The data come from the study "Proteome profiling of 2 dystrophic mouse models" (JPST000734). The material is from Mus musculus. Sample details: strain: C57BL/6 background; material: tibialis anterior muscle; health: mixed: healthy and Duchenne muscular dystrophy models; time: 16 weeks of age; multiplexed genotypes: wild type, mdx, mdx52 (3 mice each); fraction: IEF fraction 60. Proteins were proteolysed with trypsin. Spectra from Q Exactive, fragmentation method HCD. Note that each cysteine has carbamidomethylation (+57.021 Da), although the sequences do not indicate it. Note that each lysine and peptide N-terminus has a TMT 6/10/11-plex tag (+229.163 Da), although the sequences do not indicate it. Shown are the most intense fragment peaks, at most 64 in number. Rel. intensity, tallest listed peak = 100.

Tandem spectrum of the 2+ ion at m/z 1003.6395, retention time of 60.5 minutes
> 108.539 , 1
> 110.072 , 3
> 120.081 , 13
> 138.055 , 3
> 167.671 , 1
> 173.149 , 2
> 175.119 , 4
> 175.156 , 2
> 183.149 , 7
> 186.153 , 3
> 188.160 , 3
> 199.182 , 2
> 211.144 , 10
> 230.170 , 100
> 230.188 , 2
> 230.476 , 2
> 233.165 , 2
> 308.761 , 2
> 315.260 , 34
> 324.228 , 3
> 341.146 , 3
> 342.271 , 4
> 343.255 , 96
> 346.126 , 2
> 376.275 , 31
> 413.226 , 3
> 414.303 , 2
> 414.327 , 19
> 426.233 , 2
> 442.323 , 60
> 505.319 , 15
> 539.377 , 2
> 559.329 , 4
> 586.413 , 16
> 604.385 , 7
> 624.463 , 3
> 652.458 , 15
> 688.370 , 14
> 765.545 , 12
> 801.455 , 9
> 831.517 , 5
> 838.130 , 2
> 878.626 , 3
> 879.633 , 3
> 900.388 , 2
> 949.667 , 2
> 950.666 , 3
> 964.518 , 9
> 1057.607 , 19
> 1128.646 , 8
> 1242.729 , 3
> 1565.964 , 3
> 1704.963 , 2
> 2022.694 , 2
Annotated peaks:
| m/z | ion |
|---|---|
| 376.275 | y1 |
| 505.319 | y2 |
| 604.385 | y3 |
| 831.517 | y5 |
| 1057.607 | y7 |
| 1128.646 | y8 |
| 343.255 | b1 |
| 442.323 | b2 |
| 539.377 | b3 |
| 652.458 | b4 |
| 765.545 | b5 |
| 878.626 | b6 |
| 949.667 | b7 |
| 315.260 | a1 |
| 414.327 | a2 |
| 624.463 | a4 |
| 183.149 | int. PL-CO |
| 211.144 | int. PL |
| 324.228 | int. PLL |
| 341.146 | int. PEN |
| 230.170 | whole tag |
| 950.666 | b7+i |
Interpretation: LVPLLLAPENLVEK
Posterior probability: 99%
Elemental formula: C89[13C]8H166N18[15N]2O24
Precursor error: +2.6 ppm
Backbone bonds with an ion: 11 of 13
Protein: Atlastin-2 (Atl2, Q6PA06)
Location: 327-340
Measured neutral mass: 2005.264 Da
Specificity: one end was not made by the enzyme